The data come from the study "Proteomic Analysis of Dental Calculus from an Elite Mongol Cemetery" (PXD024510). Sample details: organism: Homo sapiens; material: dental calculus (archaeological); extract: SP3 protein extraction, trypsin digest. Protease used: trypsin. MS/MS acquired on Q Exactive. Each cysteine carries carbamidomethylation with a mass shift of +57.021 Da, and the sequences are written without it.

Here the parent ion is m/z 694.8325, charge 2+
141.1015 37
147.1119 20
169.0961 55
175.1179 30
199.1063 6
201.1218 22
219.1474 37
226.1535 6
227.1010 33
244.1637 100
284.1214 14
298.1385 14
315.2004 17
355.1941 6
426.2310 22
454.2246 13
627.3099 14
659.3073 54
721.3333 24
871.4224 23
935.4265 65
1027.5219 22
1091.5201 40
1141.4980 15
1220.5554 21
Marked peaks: 244.1637 (y_2) | 935.4265 (y_8) | 169.0961 (b_2) | 659.3073 (y_12 2+) | 1091.5201 (y_10) | 141.1015 (a_2) | 227.1010 (internal-PE) | 721.3333 (y_6) | 871.4224 (y_8-CH4SO) | 426.2310 (a_5) | 1027.5219 (y_10-CH4SO) | 1220.5554 (y_11) | 147.1119 (y_1) | 315.2004 (y_3) | 298.1385 (b_3) | 284.1214 (internal-PEG) | 627.3099 (y_12-CH4SO 2+) | 454.2246 (b_5) | 199.1063 (internal-PE-CO) | 226.1535 (y_2-H2O)
Top hit: APEGVDVCM(+15.99)VAPK (near certain, 99%)
Mods: oxidation on M9
Molecular formula: C58H97N15O20S2
Calculated monoisotopic mass: 1387.6476 Da
Precursor mass error: +2.1 ppm
Bonds covered: 8 of 12
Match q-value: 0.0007
Neutral mass: 1387.650 Da
Residues whose order the peaks leave open: G4-V5, D6-V7, C8-V10